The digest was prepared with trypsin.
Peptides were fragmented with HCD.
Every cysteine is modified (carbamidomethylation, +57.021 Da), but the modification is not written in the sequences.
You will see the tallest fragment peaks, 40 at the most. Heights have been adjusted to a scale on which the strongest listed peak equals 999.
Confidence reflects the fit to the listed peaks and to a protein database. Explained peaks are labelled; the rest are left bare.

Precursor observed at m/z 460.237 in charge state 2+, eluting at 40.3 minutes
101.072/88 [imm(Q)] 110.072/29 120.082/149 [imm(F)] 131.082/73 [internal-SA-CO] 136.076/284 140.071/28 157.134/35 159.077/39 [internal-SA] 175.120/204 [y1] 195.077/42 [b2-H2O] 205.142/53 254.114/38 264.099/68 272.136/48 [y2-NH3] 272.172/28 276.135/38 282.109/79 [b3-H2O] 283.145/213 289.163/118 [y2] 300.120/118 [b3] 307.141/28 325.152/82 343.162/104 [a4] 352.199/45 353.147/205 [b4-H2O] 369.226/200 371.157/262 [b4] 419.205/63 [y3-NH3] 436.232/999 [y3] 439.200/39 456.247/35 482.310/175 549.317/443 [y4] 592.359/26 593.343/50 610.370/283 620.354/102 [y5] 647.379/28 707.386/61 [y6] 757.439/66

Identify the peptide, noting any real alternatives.
1) [Gln->pyro-Glu]-QTSAIFNR	firm, 99%

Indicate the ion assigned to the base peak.
m/z 436.232 corresponds to y3, i.e. the last 3 residues (FNR), charge 1+.

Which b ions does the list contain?
b3 and b4.